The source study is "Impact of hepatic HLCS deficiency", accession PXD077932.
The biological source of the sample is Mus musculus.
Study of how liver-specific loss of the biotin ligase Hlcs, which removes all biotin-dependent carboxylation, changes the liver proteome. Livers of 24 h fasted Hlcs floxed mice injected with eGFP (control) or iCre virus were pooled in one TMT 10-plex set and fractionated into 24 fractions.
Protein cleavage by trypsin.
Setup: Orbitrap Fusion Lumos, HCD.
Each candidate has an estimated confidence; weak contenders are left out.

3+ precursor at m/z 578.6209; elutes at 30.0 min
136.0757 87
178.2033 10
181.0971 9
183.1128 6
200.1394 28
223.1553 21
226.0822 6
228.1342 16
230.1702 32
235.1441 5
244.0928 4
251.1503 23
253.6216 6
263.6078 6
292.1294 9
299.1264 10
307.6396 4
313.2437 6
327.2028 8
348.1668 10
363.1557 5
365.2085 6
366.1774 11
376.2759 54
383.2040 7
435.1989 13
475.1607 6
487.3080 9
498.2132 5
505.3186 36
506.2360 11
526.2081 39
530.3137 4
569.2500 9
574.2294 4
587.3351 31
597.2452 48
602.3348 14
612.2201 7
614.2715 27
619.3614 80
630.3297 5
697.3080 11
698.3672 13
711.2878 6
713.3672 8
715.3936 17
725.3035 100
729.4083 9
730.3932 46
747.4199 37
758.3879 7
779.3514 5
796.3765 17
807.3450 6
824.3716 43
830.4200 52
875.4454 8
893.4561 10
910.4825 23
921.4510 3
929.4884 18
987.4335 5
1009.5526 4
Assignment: HIDC[Carbamidomethyl]AQVYQNEK[TMT6plex]
Est. probability: 99%
Modifications: carbamidomethylation on C4 and a TMT 6/10/11-plex tag on K12
Molecular formula: C71[13C]4H117N20[15N]O24S
Calculated mass: 1732.8406 Da
Matched intensity: 75%
Bonds covered: 10 of 11
From protein: Aldo-keto reductase family 1 member B1 (Akr1b1, P45376)
Protein positions: 42-53
Protein's organism: Mus musculus
Observed mass: 1732.841 Da
Peak assignments:
* 725.3035 = b6
* 136.0757 = immonium Y
* 619.3614 = y3
* 376.2759 = y1
* 597.2452 = b5
* 730.3932 = y4-NH3
* 824.3716 = b7
* 526.2081 = b4
* 747.4199 = y4
* 505.3186 = y2
* 230.1702 = tag ion
* 200.1394 = internal-QV-CO
* 910.4825 = y5
* 251.1503 = b2
* 223.1553 = a2
* 796.3765 = a7
* 228.1342 = internal-QV
* 602.3348 = y3-NH3
* 697.3080 = a6
* 366.1774 = b3
* 299.1264 = b5 2+
* 893.4561 = y5-NH3
* 348.1668 = b3-H2O
* 729.4083 = y4-H2O
* 569.2500 = a5
* 292.1294 = internal-YQ
* 487.3080 = y2-H2O
* 226.0822 = internal-NE-H2O
* 365.2085 = y4-H2O 2+
* 263.6078 = b4 2+
* 807.3450 = b7-NH3
* 475.1607 = internal-DC[Carbamidomethyl]AQ
* 498.2132 = a4
* 987.4335 = b8
* 363.1557 = b6 2+
* 1009.5526 = y6
* 244.0928 = internal-NE